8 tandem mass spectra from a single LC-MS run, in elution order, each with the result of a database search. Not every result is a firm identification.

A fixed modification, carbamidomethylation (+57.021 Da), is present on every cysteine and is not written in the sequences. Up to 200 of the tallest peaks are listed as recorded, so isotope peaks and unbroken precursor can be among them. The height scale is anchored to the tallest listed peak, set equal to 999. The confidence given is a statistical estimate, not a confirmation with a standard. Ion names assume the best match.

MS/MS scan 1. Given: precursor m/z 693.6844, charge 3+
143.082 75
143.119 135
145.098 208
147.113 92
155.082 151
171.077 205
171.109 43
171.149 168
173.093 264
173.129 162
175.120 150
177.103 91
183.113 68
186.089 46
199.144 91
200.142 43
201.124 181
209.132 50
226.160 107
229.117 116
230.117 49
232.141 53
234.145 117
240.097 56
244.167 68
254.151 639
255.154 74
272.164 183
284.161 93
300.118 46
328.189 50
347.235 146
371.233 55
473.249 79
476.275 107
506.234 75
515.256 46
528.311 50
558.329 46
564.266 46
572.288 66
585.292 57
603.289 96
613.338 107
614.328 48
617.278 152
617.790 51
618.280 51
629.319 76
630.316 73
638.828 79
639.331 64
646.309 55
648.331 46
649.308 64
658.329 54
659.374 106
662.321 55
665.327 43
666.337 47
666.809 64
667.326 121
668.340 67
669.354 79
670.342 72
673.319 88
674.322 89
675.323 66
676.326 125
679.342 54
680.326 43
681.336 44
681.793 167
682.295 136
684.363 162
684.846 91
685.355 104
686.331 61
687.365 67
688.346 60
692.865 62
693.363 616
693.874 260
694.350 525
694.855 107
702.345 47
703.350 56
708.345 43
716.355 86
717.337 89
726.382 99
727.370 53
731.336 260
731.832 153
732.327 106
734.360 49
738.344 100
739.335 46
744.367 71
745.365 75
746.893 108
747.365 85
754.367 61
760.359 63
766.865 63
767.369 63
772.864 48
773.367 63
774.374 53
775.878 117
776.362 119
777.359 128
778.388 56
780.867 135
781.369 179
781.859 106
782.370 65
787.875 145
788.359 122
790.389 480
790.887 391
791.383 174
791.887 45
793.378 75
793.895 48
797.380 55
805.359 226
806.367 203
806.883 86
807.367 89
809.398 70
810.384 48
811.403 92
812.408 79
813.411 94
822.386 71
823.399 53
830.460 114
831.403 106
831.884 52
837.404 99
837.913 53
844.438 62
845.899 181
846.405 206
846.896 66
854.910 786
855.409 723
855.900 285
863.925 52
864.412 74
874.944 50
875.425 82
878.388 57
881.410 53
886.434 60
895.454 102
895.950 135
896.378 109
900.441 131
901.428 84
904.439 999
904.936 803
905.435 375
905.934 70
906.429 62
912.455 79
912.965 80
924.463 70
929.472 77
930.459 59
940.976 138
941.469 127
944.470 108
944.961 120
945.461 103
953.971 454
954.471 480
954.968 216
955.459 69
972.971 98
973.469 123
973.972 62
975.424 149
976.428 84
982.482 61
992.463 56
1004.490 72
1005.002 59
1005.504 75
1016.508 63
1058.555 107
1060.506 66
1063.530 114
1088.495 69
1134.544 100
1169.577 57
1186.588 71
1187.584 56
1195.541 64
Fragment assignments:
147.113: y1
234.145: y2
347.235: y3
476.275: y4
613.338: y5
684.363: y6
813.411: y7
900.441: y8
1134.544: y10
638.828: y11^2+
703.350: y12^2+
790.389: y14^2+
854.910: y15^2+
904.439: y16^2+
953.971: y17^2+
1004.490: y18^2+
173.093: b2
272.164: b3
371.233: b4
473.249: b9^2+
1016.508: b10
738.344: y13-17^2+
781.369: y14-18^2+
781.859: y14-17^2+
845.899: y15-18^2+
846.405: y15-17^2+
155.082: b2-18
254.151: b3-18
793.378: b15-18^2+
145.098: a2
244.167: a3
171.149: int(VV-28)
173.129: int(TV-28)
183.113: int(TV-18)
199.144: int(VV)
201.124: int(TV)
229.117: int(VE)
328.189: int(VVE)
255.154: b3-18 isotope
639.331: y11^2+ isotope
790.887: y14^2+ isotope
791.383: y14^2+ 2nd isotope
791.887: y14^2+ 3rd isotope
855.409: y15^2+ isotope
904.936: y16^2+ isotope
905.435: y16^2+ 2nd isotope
905.934: y16^2+ 3rd isotope
954.471: y17^2+ isotope
954.968: y17^2+ 2nd isotope
ID: ATVVESSEK(me)AYSEAHEISK
Confidence: 80%
Competing matches: ATVVESSE(me)KAYSEAHEISK (prob. 5%)
Species: Homo sapiens

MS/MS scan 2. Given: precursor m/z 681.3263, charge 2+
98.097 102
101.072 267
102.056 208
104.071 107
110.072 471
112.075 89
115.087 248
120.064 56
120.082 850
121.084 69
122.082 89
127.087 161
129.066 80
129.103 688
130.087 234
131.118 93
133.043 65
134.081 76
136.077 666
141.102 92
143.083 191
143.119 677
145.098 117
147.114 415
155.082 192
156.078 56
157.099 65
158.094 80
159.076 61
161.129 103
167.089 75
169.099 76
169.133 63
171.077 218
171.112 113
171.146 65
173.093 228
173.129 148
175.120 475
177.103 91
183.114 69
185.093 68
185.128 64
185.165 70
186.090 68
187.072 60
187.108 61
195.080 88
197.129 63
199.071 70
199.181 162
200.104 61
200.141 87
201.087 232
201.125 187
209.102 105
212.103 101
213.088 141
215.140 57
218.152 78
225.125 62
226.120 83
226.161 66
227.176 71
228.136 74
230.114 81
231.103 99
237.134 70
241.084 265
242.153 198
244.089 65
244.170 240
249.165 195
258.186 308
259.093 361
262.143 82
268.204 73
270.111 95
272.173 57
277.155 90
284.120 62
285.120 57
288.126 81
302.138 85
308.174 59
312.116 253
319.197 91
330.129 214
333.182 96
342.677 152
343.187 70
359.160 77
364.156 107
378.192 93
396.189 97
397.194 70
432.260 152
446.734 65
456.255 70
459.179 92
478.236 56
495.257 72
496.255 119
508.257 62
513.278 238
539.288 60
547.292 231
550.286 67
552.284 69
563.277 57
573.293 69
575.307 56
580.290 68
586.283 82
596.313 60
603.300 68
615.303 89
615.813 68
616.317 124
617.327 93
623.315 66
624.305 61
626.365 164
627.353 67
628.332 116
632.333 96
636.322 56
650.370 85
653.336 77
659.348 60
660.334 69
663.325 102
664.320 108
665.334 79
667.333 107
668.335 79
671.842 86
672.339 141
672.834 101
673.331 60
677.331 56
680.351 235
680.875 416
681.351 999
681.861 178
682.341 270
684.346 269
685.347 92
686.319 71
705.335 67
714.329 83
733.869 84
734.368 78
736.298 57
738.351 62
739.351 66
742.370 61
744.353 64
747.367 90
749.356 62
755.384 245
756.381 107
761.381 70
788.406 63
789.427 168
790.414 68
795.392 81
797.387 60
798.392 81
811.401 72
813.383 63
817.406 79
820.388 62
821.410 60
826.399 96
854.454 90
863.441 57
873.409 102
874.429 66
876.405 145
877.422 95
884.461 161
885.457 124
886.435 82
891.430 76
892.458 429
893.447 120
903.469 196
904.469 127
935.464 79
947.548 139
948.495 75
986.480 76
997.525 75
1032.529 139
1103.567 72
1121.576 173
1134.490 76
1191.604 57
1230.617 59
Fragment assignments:
147.114: y1
218.152: y2
319.197: y3
456.255: y4
513.278: y5
626.365: y6
789.427: y7
903.469: y8
1032.529: y9
1103.567: y10
552.284: y10^2+
259.093: b2
330.129: b3
459.179: b4
129.103: y1-18
130.087: y1-17
200.141: y2-18
201.125: y2-17
496.255: y5-17
886.435: y8-17
241.084: b2-18
312.116: b3-18
231.103: a2
302.138: a3
308.174: int(LGH)
102.056: imm(E)
110.072: imm(H)
136.077: imm(Y)
904.469: y8 isotope
ID: (fo)-ETAENYLGHTAK
Confidence: 80%

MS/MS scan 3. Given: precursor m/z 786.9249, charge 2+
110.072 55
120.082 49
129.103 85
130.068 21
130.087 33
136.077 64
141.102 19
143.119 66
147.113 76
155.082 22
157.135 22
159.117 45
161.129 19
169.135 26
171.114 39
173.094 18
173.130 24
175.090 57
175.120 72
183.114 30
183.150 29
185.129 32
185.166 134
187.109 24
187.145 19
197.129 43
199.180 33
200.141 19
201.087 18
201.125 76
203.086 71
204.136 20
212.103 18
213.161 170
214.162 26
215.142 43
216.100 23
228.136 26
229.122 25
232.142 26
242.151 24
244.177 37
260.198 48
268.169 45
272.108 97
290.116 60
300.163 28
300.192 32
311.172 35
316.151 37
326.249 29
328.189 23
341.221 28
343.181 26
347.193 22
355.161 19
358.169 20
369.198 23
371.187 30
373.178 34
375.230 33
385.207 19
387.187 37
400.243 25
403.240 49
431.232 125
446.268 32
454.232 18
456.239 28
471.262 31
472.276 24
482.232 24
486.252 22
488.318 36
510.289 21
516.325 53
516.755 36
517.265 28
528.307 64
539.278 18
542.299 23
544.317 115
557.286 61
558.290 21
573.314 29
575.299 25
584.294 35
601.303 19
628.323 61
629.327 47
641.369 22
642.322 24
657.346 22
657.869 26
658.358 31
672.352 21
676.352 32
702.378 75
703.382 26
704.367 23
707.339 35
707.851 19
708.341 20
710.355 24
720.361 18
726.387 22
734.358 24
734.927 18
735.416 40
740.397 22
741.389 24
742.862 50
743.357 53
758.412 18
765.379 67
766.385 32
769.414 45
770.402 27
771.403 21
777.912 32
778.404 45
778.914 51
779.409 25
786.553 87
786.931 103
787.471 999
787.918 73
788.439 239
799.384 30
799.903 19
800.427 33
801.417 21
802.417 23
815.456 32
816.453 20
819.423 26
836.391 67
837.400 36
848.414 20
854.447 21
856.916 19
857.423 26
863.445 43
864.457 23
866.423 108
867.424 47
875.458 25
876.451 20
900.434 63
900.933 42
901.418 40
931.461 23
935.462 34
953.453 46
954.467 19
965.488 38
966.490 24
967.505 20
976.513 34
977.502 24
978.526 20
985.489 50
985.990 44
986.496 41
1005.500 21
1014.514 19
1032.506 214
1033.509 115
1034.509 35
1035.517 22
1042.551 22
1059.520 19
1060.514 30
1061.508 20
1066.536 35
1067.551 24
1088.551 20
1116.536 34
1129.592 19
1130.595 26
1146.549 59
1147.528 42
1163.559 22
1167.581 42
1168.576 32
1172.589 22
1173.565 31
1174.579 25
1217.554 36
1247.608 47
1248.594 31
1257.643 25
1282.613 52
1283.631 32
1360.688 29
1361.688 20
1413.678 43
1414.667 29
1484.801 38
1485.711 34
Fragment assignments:
147.113: y1
347.193: y3
446.268: y4
575.299: y5
676.352: y6
836.391: y7
935.462: y8
1032.506: y9
516.755: y9^2+
1146.549: y10
1247.608: y11
1360.688: y12
213.161: b2
326.249: b3
129.103: y1-18
130.087: y1-17
557.286: y5-18
1014.514: y9-18
185.166: a2
777.912: prec-18^2+
778.404: prec-17^2+
311.172: int(NPV)
387.187: int(TEVG)
214.162: b2 isotope
558.290: y5-18 isotope
837.400: y7 isotope
1033.509: y9 isotope
1034.509: y9 2nd isotope
1035.517: y9 3rd isotope
1361.688: y12 isotope
ID: IVLTNPVCTEVGE(me)K
Confidence: 75%
Competing matches: IVLTNPVCTE(me)VGEK (prob. 5%)

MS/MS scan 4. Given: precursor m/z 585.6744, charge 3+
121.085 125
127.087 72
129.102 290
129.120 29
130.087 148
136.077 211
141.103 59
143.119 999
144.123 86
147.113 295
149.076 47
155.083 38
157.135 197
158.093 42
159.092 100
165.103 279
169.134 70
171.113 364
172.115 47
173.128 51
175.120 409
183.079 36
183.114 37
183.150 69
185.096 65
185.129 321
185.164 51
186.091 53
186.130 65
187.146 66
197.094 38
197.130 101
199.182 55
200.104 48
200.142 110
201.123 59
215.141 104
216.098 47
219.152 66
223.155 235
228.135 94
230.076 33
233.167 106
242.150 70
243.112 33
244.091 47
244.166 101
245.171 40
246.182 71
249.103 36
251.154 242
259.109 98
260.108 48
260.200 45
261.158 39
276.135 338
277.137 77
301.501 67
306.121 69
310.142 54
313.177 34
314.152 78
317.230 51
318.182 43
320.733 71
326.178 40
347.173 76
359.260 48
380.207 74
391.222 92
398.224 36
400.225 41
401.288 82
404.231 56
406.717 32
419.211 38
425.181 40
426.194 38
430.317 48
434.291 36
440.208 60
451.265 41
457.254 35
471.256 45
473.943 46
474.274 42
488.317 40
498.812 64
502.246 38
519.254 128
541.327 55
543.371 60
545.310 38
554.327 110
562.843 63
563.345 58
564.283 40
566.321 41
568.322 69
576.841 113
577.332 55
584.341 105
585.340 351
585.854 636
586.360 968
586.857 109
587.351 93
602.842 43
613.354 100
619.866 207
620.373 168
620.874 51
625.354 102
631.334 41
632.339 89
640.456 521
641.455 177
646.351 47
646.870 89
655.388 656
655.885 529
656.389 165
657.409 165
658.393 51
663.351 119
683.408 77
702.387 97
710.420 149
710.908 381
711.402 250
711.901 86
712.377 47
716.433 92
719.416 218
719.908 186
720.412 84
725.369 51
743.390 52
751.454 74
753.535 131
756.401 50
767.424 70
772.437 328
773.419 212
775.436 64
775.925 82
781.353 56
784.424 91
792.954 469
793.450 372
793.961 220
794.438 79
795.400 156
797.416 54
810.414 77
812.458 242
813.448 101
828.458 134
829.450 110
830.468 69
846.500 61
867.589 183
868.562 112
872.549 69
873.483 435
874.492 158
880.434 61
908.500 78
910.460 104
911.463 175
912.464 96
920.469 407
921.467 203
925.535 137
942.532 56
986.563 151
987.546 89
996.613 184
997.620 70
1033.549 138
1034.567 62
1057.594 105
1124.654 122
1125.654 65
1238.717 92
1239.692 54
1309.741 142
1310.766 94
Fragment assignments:
175.120: y1
317.230: y2
430.317: y3
640.456: y5
320.733: y5^2+
753.535: y6
867.589: y7
434.291: y7^2+
996.613: y8
498.812: y8^2+
562.843: y9^2+
1238.717: y10
619.866: y10^2+
1309.741: y11
655.388: y11^2+
719.416: y12^2+
792.954: y13^2+
171.113: b2
318.182: b3
631.334: b6
158.093: y1-17
554.327: y9-17^2+
646.870: y11-17^2+
710.420: y12-18^2+
710.908: y12-17^2+
784.424: y13-17^2+
143.119: a2
347.173: int(FQA)
144.123: a2 isotope
172.115: b2 isotope
563.345: y9^2+ isotope
620.373: y10^2+ isotope
620.874: y10^2+ 2nd isotope
641.455: y5 isotope
655.885: y11^2+ isotope
656.389: y11^2+ 2nd isotope
793.450: y13^2+ isotope
997.620: y8 isotope
ID: AVFQANQENLPILK(me)R
Confidence: 85%
Molecular formula: C79H131N23O22
Bond coverage: 12 of 14
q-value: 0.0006
Species: Homo sapiens
Order not fixed by the main ion series: A1-V2, P11-I12

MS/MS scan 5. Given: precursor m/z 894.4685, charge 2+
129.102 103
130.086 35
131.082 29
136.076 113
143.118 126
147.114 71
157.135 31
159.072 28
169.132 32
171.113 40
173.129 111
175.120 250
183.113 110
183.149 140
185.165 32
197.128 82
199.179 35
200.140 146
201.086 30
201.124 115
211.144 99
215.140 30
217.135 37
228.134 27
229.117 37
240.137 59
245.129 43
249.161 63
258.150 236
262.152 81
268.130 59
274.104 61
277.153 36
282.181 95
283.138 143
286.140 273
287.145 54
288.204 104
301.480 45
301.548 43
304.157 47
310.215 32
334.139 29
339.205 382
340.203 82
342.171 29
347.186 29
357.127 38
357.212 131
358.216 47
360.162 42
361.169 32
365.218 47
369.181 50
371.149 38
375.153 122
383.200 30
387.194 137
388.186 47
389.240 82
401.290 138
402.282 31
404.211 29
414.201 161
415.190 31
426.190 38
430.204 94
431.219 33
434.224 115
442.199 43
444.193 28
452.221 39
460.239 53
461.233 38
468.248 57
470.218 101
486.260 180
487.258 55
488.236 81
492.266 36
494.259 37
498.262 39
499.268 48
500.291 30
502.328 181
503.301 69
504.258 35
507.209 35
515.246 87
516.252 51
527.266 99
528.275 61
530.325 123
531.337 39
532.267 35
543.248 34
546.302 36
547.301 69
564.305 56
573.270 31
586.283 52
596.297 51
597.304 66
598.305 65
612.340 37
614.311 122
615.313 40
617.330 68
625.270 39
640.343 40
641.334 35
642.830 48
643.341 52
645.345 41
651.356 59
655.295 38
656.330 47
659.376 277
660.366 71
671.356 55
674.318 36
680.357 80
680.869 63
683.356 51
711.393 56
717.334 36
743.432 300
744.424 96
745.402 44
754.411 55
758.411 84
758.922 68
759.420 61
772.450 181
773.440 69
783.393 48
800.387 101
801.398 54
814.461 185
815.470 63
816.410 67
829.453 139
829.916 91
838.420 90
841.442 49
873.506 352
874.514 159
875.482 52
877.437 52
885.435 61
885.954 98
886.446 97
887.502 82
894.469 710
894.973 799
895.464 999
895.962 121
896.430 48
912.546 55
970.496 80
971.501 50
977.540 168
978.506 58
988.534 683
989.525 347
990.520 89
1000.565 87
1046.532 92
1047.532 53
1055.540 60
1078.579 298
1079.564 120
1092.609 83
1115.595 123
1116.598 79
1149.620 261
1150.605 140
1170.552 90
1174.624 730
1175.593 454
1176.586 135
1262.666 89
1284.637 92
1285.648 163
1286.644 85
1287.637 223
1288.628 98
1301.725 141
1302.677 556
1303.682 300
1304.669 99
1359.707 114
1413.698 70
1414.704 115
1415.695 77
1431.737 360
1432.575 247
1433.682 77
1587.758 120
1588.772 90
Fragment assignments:
175.120: y1
288.204: y2
401.290: y3
530.325: y4
659.376: y5
772.450: y6
873.506: y7
988.534: y8
1174.624: y9
1302.677: y10
1431.737: y11
201.124: b2
357.212: b3
486.260: b4
614.311: b5
800.387: b6
1284.637: y10-18
1285.648: y10-17
642.830: y10-18^2+
1413.698: y11-18
1414.704: y11-17
183.113: b2-18
339.205: b3-18
468.248: b4-18
596.297: b5-18
173.129: a2
885.954: prec-17^2+
894.469: prec^2+
414.201: int(K(fo)EQ)
515.246: int(TK(fo)EQ)
358.216: b3 isotope
487.258: b4 isotope
516.252: int(TK(fo)EQ) isotope
615.313: b5 isotope
874.514: y7 isotope
894.973: prec^2+ isotope
1286.644: y10-17 isotope
1303.682: y10 isotope
ID: VTK(fo)EQWDTIEELIR
Confidence: 90%
Molecular formula: C79H126N20O27
Bond coverage: 12 of 13
Species: Homo sapiens
Order not fixed by the main ion series: V1-T2

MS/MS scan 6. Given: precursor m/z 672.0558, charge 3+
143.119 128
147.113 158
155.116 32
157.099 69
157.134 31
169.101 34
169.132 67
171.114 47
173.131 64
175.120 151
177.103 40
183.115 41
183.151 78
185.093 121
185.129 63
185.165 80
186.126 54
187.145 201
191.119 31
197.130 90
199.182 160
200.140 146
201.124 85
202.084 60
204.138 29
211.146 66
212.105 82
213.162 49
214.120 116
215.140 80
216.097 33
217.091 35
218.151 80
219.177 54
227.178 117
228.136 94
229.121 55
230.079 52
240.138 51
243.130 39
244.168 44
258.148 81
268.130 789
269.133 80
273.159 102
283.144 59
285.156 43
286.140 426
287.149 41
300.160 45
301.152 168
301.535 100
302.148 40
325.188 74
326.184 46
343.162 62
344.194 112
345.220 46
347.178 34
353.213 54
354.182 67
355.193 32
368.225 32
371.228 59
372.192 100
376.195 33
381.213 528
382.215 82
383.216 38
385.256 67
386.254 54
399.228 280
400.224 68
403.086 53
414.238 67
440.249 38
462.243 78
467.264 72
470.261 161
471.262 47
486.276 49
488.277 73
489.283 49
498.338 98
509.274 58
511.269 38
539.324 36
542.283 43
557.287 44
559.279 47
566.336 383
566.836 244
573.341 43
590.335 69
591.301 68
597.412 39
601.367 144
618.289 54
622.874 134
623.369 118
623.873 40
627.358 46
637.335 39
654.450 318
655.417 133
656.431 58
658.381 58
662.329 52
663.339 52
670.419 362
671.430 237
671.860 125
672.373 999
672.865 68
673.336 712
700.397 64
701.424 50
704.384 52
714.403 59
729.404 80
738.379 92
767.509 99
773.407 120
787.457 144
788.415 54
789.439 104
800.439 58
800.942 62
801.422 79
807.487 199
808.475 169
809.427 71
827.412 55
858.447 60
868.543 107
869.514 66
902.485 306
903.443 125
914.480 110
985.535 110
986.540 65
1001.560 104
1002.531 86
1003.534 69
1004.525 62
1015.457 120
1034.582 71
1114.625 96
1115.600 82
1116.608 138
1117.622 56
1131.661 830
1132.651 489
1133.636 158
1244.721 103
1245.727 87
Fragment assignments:
147.113: y1
218.151: y2
670.419: y6
807.487: y7
1034.582: y9
1131.661: y10
566.336: y10^2+
1244.721: y11
622.874: y11^2+
808.475: y16^2+
185.093: b2
286.140: b3
399.228: b4
470.261: b5
557.287: b6
200.140: y2-18
201.124: y2-17
1114.625: y10-17
268.130: b3-18
381.213: b4-18
157.099: a2
258.148: a3
371.228: a4
157.134: int(IA-28)
183.151: int(LP-28)
185.129: int(IA)
185.165: int(VL-28)
187.145: int(TI-28)
197.130: int(TI-18)
199.182: int(LL-28)
202.084: int(SGG)
211.146: int(LP)
212.105: int(PN)
213.162: int(VL)
214.120: int(GGV)
215.140: int(TI)
216.097: int(ASG)
227.178: int(LL)
228.136: int(NI)
301.152: int(SGGV)
325.188: int(LPN)
269.133: b3-18 isotope
382.215: b4-18 isotope
383.216: b4-18 2nd isotope
471.262: b5 isotope
566.836: y10^2+ isotope
1245.727: y11 isotope
ID: (fo)-GVTIASGGVLPNIHPELLAK
Confidence: 90%
Molecular formula: C91H152N24O27
Bond coverage: 12 of 19
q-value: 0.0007
Species: Homo sapiens
Order not fixed by the main ion series: G1-V2, G7-V9, N12-I13, P15-L18

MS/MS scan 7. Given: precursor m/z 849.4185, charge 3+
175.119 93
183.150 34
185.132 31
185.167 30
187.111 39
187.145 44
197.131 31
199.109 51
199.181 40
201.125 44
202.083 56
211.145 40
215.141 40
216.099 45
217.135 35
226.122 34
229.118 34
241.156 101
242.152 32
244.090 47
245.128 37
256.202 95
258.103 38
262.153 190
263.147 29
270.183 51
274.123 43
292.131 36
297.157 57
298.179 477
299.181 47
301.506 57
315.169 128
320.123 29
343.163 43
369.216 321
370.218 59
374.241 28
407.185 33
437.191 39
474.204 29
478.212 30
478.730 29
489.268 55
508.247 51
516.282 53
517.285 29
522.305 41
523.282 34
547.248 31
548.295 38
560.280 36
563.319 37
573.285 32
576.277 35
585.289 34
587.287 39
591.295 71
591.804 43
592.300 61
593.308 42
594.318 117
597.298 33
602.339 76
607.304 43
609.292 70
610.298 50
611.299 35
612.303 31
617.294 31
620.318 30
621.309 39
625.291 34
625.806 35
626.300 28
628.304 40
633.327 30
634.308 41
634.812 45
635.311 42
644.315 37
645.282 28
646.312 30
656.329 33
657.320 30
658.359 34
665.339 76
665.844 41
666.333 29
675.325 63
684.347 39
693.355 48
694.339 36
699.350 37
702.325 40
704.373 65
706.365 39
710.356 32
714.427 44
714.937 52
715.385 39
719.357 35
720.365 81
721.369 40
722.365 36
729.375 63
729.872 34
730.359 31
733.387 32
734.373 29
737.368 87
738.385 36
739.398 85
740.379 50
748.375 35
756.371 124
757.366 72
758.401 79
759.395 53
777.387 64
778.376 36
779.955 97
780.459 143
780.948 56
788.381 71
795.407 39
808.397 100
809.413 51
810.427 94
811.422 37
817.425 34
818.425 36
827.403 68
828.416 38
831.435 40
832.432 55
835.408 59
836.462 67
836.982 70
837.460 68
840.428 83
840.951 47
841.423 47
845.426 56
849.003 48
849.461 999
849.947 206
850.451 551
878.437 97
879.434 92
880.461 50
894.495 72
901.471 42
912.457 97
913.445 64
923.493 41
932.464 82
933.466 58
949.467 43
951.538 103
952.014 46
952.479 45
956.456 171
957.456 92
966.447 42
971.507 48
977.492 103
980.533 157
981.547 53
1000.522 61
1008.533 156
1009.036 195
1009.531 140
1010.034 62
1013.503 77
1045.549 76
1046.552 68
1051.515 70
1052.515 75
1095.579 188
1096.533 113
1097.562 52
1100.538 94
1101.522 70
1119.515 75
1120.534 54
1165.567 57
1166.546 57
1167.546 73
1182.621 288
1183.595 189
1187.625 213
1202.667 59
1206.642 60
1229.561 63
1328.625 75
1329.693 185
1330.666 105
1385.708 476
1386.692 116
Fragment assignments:
508.247: y4
609.292: y5
912.457: y8
1013.503: y9
1100.538: y10
1229.561: y11
1328.625: y12
270.183: b2
628.304: b5
699.350: b6
756.371: b7
827.403: b8
956.456: b9
478.730: b9^2+
1119.515: b10
591.295: y5-18
809.413: b8-18
1101.522: b10-18
610.298: y5 isotope
611.299: y5 2nd isotope
957.456: b9 isotope
ID: (fo)-IKWGDAGAEYVVESTGVFTTMEK
Confidence: 25%
Competing matches: IK(fo)WGDAGAEYVVESTGVFTTMEK (prob. 10%)

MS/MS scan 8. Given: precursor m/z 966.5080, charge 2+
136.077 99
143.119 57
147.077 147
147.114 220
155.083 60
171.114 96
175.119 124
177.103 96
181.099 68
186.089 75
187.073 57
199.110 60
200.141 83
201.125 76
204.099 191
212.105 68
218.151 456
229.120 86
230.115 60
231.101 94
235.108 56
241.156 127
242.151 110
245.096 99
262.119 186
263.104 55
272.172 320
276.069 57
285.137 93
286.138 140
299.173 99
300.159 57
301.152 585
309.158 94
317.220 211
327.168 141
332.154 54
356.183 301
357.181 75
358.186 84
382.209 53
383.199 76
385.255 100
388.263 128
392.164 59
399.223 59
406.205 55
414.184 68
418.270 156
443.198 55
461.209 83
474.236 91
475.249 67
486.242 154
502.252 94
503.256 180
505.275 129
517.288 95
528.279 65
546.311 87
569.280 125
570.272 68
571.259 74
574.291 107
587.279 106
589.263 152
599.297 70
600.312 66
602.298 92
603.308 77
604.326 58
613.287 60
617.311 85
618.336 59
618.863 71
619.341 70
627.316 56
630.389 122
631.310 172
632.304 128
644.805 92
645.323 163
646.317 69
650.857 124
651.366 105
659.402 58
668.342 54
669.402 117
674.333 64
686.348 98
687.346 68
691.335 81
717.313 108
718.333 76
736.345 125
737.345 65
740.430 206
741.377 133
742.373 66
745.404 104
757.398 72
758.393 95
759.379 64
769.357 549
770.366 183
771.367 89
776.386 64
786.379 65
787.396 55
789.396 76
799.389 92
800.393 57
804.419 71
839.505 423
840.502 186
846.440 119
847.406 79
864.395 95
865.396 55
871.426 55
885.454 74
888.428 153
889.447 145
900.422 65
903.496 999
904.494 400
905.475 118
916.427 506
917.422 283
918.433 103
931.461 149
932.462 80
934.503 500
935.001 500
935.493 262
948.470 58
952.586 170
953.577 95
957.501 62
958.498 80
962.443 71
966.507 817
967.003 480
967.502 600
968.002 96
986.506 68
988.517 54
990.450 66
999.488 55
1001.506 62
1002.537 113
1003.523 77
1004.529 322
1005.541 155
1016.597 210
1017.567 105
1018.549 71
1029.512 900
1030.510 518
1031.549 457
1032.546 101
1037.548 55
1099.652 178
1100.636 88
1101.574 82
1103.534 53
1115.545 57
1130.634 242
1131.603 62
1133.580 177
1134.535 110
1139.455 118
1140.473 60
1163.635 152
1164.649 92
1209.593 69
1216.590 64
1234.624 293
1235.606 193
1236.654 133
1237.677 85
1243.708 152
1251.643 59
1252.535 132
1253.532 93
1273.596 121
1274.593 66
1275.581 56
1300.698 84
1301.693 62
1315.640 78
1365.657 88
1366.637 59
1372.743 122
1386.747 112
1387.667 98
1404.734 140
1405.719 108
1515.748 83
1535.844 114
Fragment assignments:
147.114: y1
218.151: y2
317.220: y3
418.270: y4
659.402: y6
903.496: y8
1016.597: y9
1163.635: y10
1300.698: y11
650.857: y11^2+
846.440: y14^2+
241.156: b2
356.183: b3
503.256: b4
632.304: b5
769.357: b6
916.427: b7
1029.512: b8
1273.596: b10
200.141: y2-18
201.125: y2-17
839.505: y8-64
952.586: y9-64
1099.652: y10-64
618.863: y11-64^2+
1209.593: b10-64
799.389: b13-18^2+
888.428: a7
934.503: prec-64^2+
957.501: prec-18^2+
966.507: prec^2+
486.242: int(PM(ox)LQ)
770.366: b6 isotope
771.367: b6 2nd isotope
840.502: y8-64 isotope
904.494: y8 isotope
935.001: prec-64^2+ isotope
967.003: prec^2+ isotope
967.502: prec^2+ 2nd isotope
968.002: prec^2+ 3rd isotope
1030.510: b8 isotope
1274.593: b10 isotope
1301.693: y11 isotope
ID: (fo)-VLDFEHFLPM(ox)LQTVAK
Confidence: 70%
Competing matches: (fo)-VLDFEHFLP(ox)MLQTVAK (prob. 15%)
Species: Homo sapiens

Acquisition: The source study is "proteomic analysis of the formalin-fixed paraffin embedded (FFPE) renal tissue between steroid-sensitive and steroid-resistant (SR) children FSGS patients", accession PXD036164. Sample source (organism): Homo sapiens. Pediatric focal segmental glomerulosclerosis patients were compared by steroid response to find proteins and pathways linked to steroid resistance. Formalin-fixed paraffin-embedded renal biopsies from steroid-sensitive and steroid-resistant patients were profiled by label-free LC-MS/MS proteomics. Sample conditions: material: kidney biopsy, formalin-fixed paraffin-embedded; clinical group: focal segmental glomerulosclerosis (children). Digestion enzyme: trypsin. These are HCD spectra acquired on Q Exactive HF.